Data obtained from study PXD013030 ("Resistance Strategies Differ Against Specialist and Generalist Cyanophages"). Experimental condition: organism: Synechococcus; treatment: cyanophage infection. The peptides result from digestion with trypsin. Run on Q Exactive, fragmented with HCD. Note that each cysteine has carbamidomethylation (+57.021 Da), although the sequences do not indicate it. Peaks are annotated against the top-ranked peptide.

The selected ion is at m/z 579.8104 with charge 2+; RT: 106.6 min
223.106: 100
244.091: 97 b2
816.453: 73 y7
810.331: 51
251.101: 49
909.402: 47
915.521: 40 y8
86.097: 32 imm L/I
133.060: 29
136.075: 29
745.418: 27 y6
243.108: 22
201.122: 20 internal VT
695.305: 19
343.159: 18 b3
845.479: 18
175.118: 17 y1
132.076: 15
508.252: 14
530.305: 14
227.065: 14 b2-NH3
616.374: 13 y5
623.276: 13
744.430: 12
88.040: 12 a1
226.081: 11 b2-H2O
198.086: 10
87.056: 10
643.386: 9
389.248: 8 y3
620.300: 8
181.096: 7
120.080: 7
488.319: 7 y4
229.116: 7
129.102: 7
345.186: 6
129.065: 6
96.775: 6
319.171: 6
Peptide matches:
* DQVAEQVTLR - 0.99
PTMs: none; Molecular formula: C48H83N15O18; Theoretical neutral mass: 1157.6041 Da; Error: +1.9 ppm; Matched intensity: 43%; Bonds covered: 7 of 9; Stretches of unproven order: D1-Q2, T8-L9